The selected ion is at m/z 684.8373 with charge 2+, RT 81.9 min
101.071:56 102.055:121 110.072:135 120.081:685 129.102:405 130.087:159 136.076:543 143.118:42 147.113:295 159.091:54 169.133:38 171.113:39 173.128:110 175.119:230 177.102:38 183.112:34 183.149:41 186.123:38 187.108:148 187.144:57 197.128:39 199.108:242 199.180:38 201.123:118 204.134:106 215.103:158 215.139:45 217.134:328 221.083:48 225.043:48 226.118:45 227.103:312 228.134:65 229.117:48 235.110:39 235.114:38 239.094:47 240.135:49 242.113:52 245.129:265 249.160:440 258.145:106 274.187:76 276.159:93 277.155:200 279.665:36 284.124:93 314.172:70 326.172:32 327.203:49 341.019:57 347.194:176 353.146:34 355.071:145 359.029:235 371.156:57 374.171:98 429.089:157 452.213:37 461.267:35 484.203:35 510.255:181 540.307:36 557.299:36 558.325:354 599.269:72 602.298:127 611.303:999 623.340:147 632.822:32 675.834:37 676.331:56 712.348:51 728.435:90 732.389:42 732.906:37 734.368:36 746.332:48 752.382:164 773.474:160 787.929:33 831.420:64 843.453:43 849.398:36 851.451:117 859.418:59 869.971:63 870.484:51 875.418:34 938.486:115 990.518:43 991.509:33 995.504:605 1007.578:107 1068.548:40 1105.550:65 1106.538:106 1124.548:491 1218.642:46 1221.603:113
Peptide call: FPEGSVELYAEK, 99%
Monoisotopic mass: 1367.6609 Da
Error: -0.6 ppm
Bonds covered: 11 of 11
From protein: Small ribosomal subunit protein uS3 (RPS3, P23396)
Organism: Homo sapiens
Order taken from the database: none
Peak assignments: [(147.113, "y1"), (276.159, "y2"), (347.194, "y3"), (510.255, "y4"), (623.340, "y5"), (752.382, "y6"), (851.451, "y7"), (938.486, "y8"), (995.504, "y9"), (1124.548, "y10"), (1221.603, "y11"), (611.303, "y11 2+"), (245.129, "b2"), (374.171, "b3"), (746.332, "b7"), (859.418, "b8"), (129.102, "y1-H2O"), (130.087, "y1-NH3"), (258.145, "y2-H2O"), (734.368, "y6-H2O"), (1106.538, "y10-H2O"), (602.298, "y11-H2O 2+"), (217.134, "a2"), (831.420, "a8"), (675.834, "parent-H2O 2+"), (676.331, "parent-NH3 2+"), (187.108, "internal SV"), (199.108, "internal PE-CO"), (201.123, "internal VE-CO"), (227.103, "internal PE"), (229.117, "internal VE"), (235.110, "internal YA"), (249.160, "internal LY-CO"), (277.155, "internal LY"), (284.124, "internal PEG"), (371.156, "internal PEGS"), (599.269, "internal PEGSVE"), (102.055, "immonium E"), (120.081, "immonium F"), (136.076, "immonium Y")]

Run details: Sample organism: Homo sapiens. Protease: trypsin. MS/MS on Q Exactive HF, fragmentation by HCD.